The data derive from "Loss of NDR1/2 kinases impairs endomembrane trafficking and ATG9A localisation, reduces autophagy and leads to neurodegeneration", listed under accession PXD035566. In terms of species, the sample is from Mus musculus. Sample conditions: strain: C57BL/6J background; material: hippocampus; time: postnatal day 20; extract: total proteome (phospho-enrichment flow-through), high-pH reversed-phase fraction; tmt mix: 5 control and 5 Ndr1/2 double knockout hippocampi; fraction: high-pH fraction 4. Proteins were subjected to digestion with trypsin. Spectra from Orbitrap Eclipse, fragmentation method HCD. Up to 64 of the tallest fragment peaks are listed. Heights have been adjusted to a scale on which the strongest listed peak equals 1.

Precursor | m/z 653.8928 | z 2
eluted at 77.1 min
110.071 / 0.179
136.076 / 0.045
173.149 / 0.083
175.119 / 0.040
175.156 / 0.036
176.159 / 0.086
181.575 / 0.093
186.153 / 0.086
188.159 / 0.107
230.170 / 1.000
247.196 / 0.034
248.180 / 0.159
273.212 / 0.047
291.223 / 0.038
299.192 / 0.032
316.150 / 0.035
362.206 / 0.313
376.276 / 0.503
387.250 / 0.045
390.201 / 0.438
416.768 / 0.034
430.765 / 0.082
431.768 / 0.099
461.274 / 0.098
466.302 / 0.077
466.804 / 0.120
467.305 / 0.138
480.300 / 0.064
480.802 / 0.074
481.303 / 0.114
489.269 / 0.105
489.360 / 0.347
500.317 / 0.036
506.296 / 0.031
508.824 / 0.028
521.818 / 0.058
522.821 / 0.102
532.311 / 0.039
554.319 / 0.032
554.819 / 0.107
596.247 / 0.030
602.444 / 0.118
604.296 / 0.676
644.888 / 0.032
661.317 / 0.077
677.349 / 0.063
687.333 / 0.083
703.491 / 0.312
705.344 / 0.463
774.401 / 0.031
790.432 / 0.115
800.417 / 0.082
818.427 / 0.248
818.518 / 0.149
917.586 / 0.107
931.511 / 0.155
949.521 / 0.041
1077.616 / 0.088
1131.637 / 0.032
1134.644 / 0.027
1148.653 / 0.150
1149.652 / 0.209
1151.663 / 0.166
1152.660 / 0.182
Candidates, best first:
#1 (tmt)-C(cam)VDTILK(tmt), probability 95%
Modified residues: a TMT 6/10/11-plex tag on the N-terminus, carbamidomethylation on C1 and a TMT 6/10/11-plex tag on K7; Calculated mass: 1305.7732 Da; Mass error: -1.6 ppm; Explained intensity: 62%; Bonds covered: 6 of 6; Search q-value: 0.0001; Observed mass: 1305.771 Da; Order not fixed by the main ion series: none
Fragment matches:
110.071 / 0.179 none
136.076 / 0.045 none
173.149 / 0.083 none
175.119 / 0.040 none
175.156 / 0.036 none
176.159 / 0.086 none
181.575 / 0.093 none
186.153 / 0.086 none
188.159 / 0.107 none
230.170 / 1.000 cleaved tag
247.196 / 0.034 none
248.180 / 0.159 none
273.212 / 0.047 none
291.223 / 0.038 none
299.192 / 0.032 none
316.150 / 0.035 int VDT
362.206 / 0.313 a(1)
376.276 / 0.503 y(1)
387.250 / 0.045 none
390.201 / 0.438 b(1)
416.768 / 0.034 none
430.765 / 0.082 none
431.768 / 0.099 none
461.274 / 0.098 a(2)
466.302 / 0.077 none
466.804 / 0.120 none
467.305 / 0.138 none
480.300 / 0.064 none
480.802 / 0.074 none
481.303 / 0.114 none
489.269 / 0.105 b(2)
489.360 / 0.347 y(2)
500.317 / 0.036 none
506.296 / 0.031 none
508.824 / 0.028 none
521.818 / 0.058 none
522.821 / 0.102 none
532.311 / 0.039 none
554.319 / 0.032 none
554.819 / 0.107 none
596.247 / 0.030 none
602.444 / 0.118 y(3)
604.296 / 0.676 b(3)
644.888 / 0.032 parent-H2O(2+)
661.317 / 0.077 none
677.349 / 0.063 a(4)
687.333 / 0.083 b(4)-H2O
703.491 / 0.312 y(4)
705.344 / 0.463 b(4)
774.401 / 0.031 none
790.432 / 0.115 a(5)
800.417 / 0.082 b(5)-H2O
818.427 / 0.248 b(5)
818.518 / 0.149 y(5)
917.586 / 0.107 y(6)
931.511 / 0.155 b(6)
949.521 / 0.041 none
1077.616 / 0.088 none
1131.637 / 0.032 none
1134.644 / 0.027 none
1148.653 / 0.150 none
1149.652 / 0.209 none
1151.663 / 0.166 none
1152.660 / 0.182 none